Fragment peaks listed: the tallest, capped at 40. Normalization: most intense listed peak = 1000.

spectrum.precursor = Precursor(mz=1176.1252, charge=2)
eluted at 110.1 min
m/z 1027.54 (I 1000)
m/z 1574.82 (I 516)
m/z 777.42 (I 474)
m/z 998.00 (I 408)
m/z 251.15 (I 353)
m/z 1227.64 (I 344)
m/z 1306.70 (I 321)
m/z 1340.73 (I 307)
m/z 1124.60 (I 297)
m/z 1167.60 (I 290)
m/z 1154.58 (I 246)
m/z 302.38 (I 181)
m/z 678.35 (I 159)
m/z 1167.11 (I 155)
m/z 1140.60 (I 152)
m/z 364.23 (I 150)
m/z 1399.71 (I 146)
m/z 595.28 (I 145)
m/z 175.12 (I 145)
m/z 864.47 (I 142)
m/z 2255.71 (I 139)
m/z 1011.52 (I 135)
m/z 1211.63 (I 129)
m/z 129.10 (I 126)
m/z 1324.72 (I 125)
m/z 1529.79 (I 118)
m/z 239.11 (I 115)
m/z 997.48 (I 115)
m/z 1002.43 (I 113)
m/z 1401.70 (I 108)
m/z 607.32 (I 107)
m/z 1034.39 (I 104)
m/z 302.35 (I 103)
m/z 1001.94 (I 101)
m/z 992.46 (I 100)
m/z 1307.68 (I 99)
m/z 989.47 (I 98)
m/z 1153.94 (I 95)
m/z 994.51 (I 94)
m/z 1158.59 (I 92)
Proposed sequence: LHLNEAVSFLSLPELVNYHR
Confidence in the match: 99%
Modifications: none
Molecular formula: C108H167N29O30
From protein: Protein-tyrosine kinase 6 (PTK6, Q13882)
Location: 137-156
Organism: Homo sapiens
Residues whose order the peaks leave open: L1-H2, N4-E5, P13-H19
What each peak is: 175.12 (y1), 1027.54 (y8), 1140.60 (y9), 1227.64 (y10), 1340.73 (y11), 1574.82 (y13), 994.51 (y17++), 251.15 (b2), 364.23 (b3), 607.32 (b5), 678.35 (b6), 777.42 (b7), 864.47 (b8), 1011.52 (b9), 1124.60 (b10), 1211.63 (b11), 1324.72 (b12), 1306.70 (b12-H2O), 1307.68 (b12-NH3), 1167.11 (prec-H2O++), 1167.60 (prec-NH3++)

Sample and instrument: Taxon: Homo sapiens. Sample details: material: cultured breast cancer cells; fraction: 01. The digest was prepared with trypsin. The experiment used HCD for fragmentation.